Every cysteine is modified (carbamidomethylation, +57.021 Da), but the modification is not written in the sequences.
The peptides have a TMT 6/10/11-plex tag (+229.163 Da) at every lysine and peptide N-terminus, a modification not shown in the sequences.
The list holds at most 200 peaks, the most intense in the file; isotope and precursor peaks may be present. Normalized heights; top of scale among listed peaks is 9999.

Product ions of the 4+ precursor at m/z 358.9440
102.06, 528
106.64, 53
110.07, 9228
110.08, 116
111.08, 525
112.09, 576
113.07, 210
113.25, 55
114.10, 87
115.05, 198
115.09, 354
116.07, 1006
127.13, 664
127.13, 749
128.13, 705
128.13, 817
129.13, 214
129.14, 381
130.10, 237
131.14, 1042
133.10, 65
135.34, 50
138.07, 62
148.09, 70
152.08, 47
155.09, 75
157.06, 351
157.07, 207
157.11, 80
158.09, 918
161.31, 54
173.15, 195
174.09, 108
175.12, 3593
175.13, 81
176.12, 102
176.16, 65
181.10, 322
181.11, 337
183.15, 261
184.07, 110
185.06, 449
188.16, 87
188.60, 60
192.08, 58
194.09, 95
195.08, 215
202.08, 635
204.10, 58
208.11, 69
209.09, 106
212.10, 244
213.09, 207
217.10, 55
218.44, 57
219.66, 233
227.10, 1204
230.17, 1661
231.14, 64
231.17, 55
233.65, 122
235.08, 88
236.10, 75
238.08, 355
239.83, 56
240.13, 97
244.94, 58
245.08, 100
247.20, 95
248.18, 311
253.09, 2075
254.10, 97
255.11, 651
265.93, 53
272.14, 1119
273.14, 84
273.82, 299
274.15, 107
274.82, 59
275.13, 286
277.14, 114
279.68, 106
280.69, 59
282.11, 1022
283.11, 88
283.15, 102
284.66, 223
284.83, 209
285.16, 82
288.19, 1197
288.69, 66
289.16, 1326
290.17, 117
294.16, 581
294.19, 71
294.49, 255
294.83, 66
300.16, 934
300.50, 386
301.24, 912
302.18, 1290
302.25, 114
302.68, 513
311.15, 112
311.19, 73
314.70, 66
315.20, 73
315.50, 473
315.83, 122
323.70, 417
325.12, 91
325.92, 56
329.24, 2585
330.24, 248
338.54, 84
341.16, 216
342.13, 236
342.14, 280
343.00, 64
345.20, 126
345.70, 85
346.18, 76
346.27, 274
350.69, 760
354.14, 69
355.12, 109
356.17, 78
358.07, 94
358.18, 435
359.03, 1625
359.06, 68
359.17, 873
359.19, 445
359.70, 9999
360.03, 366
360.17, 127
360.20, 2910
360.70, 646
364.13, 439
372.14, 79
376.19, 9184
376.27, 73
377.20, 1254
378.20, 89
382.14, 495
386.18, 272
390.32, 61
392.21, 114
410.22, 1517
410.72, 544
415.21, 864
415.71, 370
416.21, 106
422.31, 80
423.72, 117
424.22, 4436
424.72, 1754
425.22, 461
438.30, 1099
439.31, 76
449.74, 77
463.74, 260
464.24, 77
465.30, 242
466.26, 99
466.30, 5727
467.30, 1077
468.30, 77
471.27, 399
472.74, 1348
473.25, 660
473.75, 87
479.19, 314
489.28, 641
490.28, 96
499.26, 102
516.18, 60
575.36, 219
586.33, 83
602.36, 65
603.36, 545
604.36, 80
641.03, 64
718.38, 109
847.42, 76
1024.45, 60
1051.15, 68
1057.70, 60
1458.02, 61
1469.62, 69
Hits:
1. VHHDEPLSNR, probability 0.99
Chemical formula: C58[13C]4H98N19[15N]O19
Explained intensity: 65%
Backbone bonds with an ion: 9 of 9
Protein match: Calumenin b (calub, I3KCN5)
Position in protein: 31-40
Measured neutral mass: 1431.747 Da
Fragment annotation:
| m/z | ion |
|---|---|
| 175.12 | y1 |
| 289.16 | y2 |
| 376.19 | y3 |
| 188.60 | y3++ |
| 489.28 | y4 |
| 586.33 | y5 |
| 329.24 | b1 |
| 466.30 | b2 |
| 233.65 | b2++ |
| 603.36 | b3 |
| 302.18 | b3++ |
| 718.38 | b4 |
| 240.13 | b4+++ |
| 847.42 | b5 |
| 424.22 | b5++ |
| 283.15 | b5+++ |
| 472.74 | b6++ |
| 315.50 | b6+++ |
| 157.11 | y1-H2O |
| 158.09 | y1-NH3 |
| 272.14 | y2-NH3 |
| 358.18 | y3-H2O |
| 471.27 | y4-H2O |
| 284.66 | y5-H2O++ |
| 350.69 | b4-H2O++ |
| 415.21 | b5-H2O++ |
| 463.74 | b6-H2O++ |
| 301.24 | a1 |
| 438.30 | a2 |
| 575.36 | a3 |
| 174.09 | SN-CO internal |
| 184.07 | SN-H2O internal |
| 202.08 | SN internal |
| 209.09 | EP-H2O internal |
| 227.10 | EP internal |
| 245.08 | DE internal |
| 253.09 | HD internal |
| 275.13 | HH internal |
| 342.13 | DEP internal |
| 364.13 | HDE-H2O internal |
| 382.14 | HDE internal |
| 479.19 | HDEP internal |
| 102.06 | imm. E |
| 110.07 | imm. H |
| 112.09 | imm. R-NH3 |
| 230.17 | cleaved tag |
| 127.13 | tag reporter |
| 127.13 | tag reporter |
| 128.13 | tag reporter |
| 128.13 | tag reporter |
| 129.13 | tag reporter |
| 129.14 | tag reporter |
| 131.14 | tag reporter |
| 111.08 | imm. H isotope |
| 176.12 | y1 isotope |
| 231.17 | cleaved tag isotope |
| 254.10 | HD internal isotope |
| 273.14 | y2-NH3 isotope |
| 290.17 | y2 isotope |
| 302.25 | a1 isotope |
| 302.68 | b3++ isotope |
| 315.83 | b6+++ isotope |
| 330.24 | b1 isotope |
| 377.20 | y3 isotope |
| 378.20 | y3 2nd isotope |
| 415.71 | b5-H2O++ isotope |
| 416.21 | b5-H2O++ 2nd isotope |
| 424.72 | b5++ isotope |
| 425.22 | b5++ 2nd isotope |
| 439.31 | a2 isotope |
| 464.24 | b6-H2O++ isotope |
| 467.30 | b2 isotope |
| 468.30 | b2 2nd isotope |
| 473.25 | b6++ isotope |
| 473.75 | b6++ 2nd isotope |
| 490.28 | y4 isotope |
| 604.36 | b3 isotope |

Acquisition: Derived from Oreochromis niloticus niloticus. enzyme=trypsin. Mass spectrometer Q Exactive, fragmentation HCD.